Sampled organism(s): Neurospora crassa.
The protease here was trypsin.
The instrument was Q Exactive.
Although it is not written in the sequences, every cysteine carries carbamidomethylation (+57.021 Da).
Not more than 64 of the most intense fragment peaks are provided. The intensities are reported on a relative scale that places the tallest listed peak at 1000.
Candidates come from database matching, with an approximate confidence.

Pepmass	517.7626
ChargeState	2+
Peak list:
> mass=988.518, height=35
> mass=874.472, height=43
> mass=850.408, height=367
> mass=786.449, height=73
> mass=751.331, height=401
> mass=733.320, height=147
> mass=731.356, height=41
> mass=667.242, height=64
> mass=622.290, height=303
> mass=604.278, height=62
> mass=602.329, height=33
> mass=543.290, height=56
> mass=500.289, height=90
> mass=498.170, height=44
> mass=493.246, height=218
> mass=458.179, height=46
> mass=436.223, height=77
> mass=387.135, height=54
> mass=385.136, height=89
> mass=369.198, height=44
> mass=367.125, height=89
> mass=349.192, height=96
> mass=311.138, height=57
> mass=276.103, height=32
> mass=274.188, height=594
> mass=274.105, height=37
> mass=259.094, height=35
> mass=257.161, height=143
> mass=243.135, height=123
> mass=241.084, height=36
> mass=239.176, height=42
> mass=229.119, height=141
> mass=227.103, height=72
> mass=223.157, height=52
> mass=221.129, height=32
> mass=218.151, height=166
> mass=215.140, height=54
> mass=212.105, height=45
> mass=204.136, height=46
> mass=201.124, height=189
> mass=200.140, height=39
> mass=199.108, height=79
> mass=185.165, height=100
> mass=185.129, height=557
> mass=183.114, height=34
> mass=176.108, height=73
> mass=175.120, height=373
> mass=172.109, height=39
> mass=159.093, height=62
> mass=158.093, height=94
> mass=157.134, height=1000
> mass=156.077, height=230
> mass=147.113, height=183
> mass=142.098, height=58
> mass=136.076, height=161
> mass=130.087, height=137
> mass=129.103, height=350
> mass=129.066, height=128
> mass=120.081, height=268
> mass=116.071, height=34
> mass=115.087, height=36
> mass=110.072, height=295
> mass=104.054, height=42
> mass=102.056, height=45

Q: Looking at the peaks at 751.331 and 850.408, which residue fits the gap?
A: The difference is 99.077, which corresponds to valine (V), residue mass 99.068.

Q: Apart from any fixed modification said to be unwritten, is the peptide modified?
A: No, nothing to report.

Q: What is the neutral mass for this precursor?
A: By the relation M = (m/z − 1.00728) × 2, M is 1033.511 Da.

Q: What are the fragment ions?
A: 102.056 immonium E, 104.054 immonium M, 129.103 y(1)-H2O+, 130.087 y(1)-NH3+, 147.113 y(1)+, 157.134 a(2)+, 185.129 b(2)+, 200.140 y(2)-H2O+, 201.124 y(2)-NH3+, 218.151 y(2)+, 229.119 int(VE), 241.084 int(EE-H2O), 259.094 int(EE), 274.105 int(EGS), 276.103 int(GSM), 349.192 y(3)+, 436.223 y(4)+, 493.246 y(5)+, 604.278 y(6)-H2O+, 622.290 y(6)+, 733.320 y(7)-H2O+, 751.331 y(7)+, 850.408 y(8)+

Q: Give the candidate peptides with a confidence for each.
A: ALVEEGSMAK
Match confidence: 99%
Alternatives: none

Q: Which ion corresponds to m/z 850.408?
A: Identity of m/z 850.408: y(8)+ - the last 8 residues (VEEGSMAK), charge 1+.

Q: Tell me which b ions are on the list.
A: b2.